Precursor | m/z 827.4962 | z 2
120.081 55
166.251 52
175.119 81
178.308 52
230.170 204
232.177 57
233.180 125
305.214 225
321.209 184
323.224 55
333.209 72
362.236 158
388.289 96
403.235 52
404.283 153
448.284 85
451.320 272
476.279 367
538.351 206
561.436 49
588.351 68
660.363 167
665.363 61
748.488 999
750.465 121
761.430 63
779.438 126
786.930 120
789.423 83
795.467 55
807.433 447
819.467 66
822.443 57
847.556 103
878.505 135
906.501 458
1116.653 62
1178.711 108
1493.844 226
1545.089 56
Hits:
  [TMTpro]-GNPSFVPLSK[TMTpro], probability 99%
PTMs: a TMTpro tag on the N-terminus and a TMTpro tag on K10
Calculated mass: 1652.9747 Da
Bond coverage: 7 of 9
Taxon: Mus musculus
Precursor neutral mass: 1652.978 Da
Residues whose order the peaks leave open: P3-S4, P7-L8
Annotation: {"120.081": "imm. F", "305.214": "whole tag", "362.236": "b1", "448.284": "a2", "451.320": "y1", "476.279": "b2", "538.351": "y2", "660.363": "b4", "748.488": "y4", "779.438": "a5", "789.423": "b5-18", "807.433": "b5", "847.556": "y5", "878.505": "a6", "906.501": "b6", "1178.711": "y8"}

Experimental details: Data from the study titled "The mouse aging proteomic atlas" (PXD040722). The sample was prepared from Mus musculus. Sample conditions: strain: C57BL/6J; genotype: wild type; mixed in run: ages 6, 15, 24 and 30 months. Protease for the digest: trypsin. MS used: Orbitrap Fusion Lumos.